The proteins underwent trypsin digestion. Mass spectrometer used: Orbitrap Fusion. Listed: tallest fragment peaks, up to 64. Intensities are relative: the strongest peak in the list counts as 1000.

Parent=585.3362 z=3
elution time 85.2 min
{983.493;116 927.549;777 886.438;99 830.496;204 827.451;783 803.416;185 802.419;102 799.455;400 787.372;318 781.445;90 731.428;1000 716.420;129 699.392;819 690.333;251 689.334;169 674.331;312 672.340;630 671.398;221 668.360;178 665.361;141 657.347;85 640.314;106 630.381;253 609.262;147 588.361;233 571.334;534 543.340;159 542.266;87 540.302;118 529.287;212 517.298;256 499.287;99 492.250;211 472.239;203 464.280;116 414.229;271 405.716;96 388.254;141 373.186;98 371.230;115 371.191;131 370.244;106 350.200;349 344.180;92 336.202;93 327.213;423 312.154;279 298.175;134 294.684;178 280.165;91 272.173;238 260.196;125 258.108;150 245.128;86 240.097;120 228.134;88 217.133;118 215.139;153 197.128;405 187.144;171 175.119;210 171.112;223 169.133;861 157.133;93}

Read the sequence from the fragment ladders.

With m/z 585.3362 and charge 3+, the precursor has a neutral mass of 1752.987 Da.

y series (read from the C-terminus; start 19.018, water plus a proton):
y2 260.196: +241.178 = a gap, perhaps K + L/I
y3 388.254: +128.058 = Q
y4 517.298: +129.044 = E
y5 630.381: +113.083 = L/I
y6 731.428: +101.047 = T
y7 830.496: +99.068 = V
y8 927.549: +97.053 = P
Whole peptide (MH+) minus the last y ion: 826.45 = an unresolved gap

b series, read from the N-terminus, starting from a proton (1.007):
b2 171.112: +170.105 = a gap, perhaps A + V, or G + L/I
b3 327.213: +156.101 = R
b5 571.334: +244.121 = a gap, perhaps F + P, or L/I + M
b6 699.392: +128.058 = Q
b7 827.451: +128.059 = Q

Combined: <170.105>R<244.121>QQPVTLEQ<241.178>. These steps give only the mass of each gap. Mass does not tell L from I, so L stands for either.

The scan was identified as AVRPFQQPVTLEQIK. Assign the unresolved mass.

170.105 = AV (calculated 170.106)
244.121 = PF (calculated 244.121)
241.178 = IK (calculated 241.179)
Whole peptide: calculated 1752.989 Da, measured 1752.987.

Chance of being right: 99%
Identified fragments:
260.20 y2
388.25 y3
517.30 y4
630.38 y5
731.43 y6
830.50 y7
927.55 y8
464.28 y8^2
171.11 b2
327.21 b3
571.33 b5
699.39 b6
350.20 b6^2
827.45 b7
414.23 b7^2
370.24 y3-H2O
371.23 y3-NH3
499.29 y4-H2O
405.72 b7-NH3^2
543.34 a5
671.40 a6
799.46 a7
169.13 int PV-CO
187.14 int TL-CO
197.13 int PV
215.14 int TL
217.13 int PF-CO
240.10 int EQ-H2O
245.13 int PF
258.11 int EQ
280.17 int PVT-H2O
298.18 int PVT
344.18 int TLE
371.19 int LEQ
373.19 int PFQ
472.24 int TLEQ
529.29 int RPFQ
540.30 int PVTLE
668.36 int PVTLEQ